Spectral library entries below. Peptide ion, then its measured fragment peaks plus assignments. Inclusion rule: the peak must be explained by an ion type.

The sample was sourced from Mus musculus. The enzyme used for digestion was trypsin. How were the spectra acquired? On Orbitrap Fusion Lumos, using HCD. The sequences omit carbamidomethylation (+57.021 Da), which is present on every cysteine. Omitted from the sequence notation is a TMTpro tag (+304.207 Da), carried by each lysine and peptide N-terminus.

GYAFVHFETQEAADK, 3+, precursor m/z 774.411
110.071 / 78 "imm(H)"
120.081 / 13 "imm(F)"
230.114 / 4 "internal TQ"
257.140 / 6 "internal HF-28"
277.118 / 5 "internal FE"
285.135 / 12 "internal HF"
305.215 / 16 "intact tag"
362.237 / 6 "b1"
396.167 / 8 "internal HFE-18"
414.178 / 4 "internal HFE"
451.320 / 37 "y1"
490.270 / 45 "b6^2"
497.304 / 4 "a2"
525.299 / 10 "b2"
563.805 / 12 "b7^2"
566.347 / 21 "y2"
596.337 / 38 "b3"
628.326 / 22 "b8^2"
637.385 / 25 "y3"
669.844 / 11 "b9-18^2"
678.849 / 8 "b9^2"
708.423 / 28 "y4"
715.412 / 10 "a4"
733.877 / 4 "b10-18^2"
742.878 / 6 "b10^2"
743.406 / 79 "b4"
768.738 / 4 "prec-17^3"
807.400 / 5 "b11^2"
807.904 / 6 "b11^2 13C"
814.479 / 10 "a5"
819.456 / 4 "y5-18"
837.466 / 18 "y5"
842.474 / 100 "b5"
948.499 / 8 "y6-17"
965.528 / 7 "y6"
979.534 / 8 "b6"
1066.571 / 11 "y7"
1195.609 / 9 "y8"
1342.682 / 5 "y9"
1479.737 / 4 "y10"
Chance of being right: 0.99

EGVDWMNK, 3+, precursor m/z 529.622
104.053 / 12 "imm(M)"
159.092 / 65 "imm(W)"
274.119 / 5 "internal DW-28"
302.114 / 4 "internal DW"
305.215 / 16 "intact tag"
434.258 / 8 "b1"
451.320 / 24 "y1"
491.279 / 16 "b2"
548.337 / 10 "y2-17"
562.353 / 9 "a3"
565.364 / 58 "y2"
590.348 / 18 "b3"
677.379 / 2 "a4"
679.378 / 4 "y3-17"
696.404 / 15 "y3"
705.375 / 100 "b4"
863.460 / 10 "a5"
891.455 / 20 "b5"
Chance of being right: 0.99

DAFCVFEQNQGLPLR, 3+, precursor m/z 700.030
101.071 / 10 "imm(Q)"
102.055 / 6 "imm(E)"
120.081 / 100 "imm(F)"
175.119 / 35 "y1"
186.087 / 7 "internal QG"
243.109 / 9 "internal QN"
249.123 / 9 "internal FE-28"
277.118 / 17 "internal FE"
305.215 / 14 "intact tag"
368.229 / 23 "y3-17"
385.256 / 100 "y3"
420.241 / 24 "b1"
463.284 / 6 "a2"
491.279 / 56 "b2"
498.340 / 11 "y4"
555.363 / 37 "y5"
610.356 / 11 "a3"
638.348 / 74 "b3"
683.421 / 23 "y6"
770.380 / 20 "a4"
780.439 / 6 "y7-17"
797.464 / 30 "y7"
798.378 / 81 "b4"
869.453 / 14 "a5"
897.447 / 55 "b5"
908.496 / 17 "y8-17"
925.523 / 33 "y8"
1037.538 / 11 "y9-17"
1044.520 / 21 "b6"
1054.563 / 36 "y9"
1173.558 / 13 "b7"
1184.605 / 7 "y10-17"
1201.633 / 26 "y10"
Chance of being right: 0.99